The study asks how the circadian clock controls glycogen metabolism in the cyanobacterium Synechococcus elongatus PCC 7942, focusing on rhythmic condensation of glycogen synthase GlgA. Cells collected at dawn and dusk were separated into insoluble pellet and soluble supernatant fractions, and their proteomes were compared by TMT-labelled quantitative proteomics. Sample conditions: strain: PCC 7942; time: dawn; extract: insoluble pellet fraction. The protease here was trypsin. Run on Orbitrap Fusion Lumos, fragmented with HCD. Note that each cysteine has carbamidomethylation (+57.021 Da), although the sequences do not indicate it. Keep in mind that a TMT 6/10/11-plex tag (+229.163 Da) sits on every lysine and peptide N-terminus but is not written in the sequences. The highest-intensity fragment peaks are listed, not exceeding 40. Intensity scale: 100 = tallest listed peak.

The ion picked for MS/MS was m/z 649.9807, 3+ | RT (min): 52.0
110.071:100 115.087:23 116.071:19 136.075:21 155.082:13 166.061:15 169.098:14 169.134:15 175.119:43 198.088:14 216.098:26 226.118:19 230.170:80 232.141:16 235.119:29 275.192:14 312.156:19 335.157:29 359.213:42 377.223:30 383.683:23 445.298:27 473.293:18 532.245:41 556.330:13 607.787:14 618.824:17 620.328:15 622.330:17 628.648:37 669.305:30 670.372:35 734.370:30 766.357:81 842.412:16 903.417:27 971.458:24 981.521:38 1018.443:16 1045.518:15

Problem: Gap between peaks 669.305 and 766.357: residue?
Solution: The gap amounts to 97.052; the matching residue is proline (P) at residue mass 97.053.

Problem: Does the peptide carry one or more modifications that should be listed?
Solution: Yes, the peptide bears oxidation on M4.

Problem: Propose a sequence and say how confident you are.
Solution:
1. GSVM(ox)NPVDHPHGGGEGR (prob. 0.99)

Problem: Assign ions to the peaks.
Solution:
110.071 → Imm-H
175.119 → y(1)
230.170 → cleaved tag
232.141 → y(2)
235.119 → internal HP
312.156 → internal PVD
335.157 → y(7)^2
383.683 → y(8)^2
445.298 → a(3)
473.293 → b(3)
532.245 → y(6)
556.330 → b(4)-CH4SO
607.787 → y(12)^2
620.328 → b(4)
628.648 → precursor-CH4SO^3
669.305 → y(7)
670.372 → b(5)-CH4SO
734.370 → b(5)
766.357 → y(8)
903.417 → y(9)
981.521 → b(8)-CH4SO
1018.443 → y(10)
1045.518 → b(8)

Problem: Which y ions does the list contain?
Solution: y1, y2, y6, y7, y8, y9, y10 and y12.

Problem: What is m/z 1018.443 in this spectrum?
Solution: Ion: y(10). m/z: 1018.443. Corresponds to the last 10 residues (DHPHGGGEGR), charge 1+.

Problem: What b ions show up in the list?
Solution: b3, b4, b5 and b8.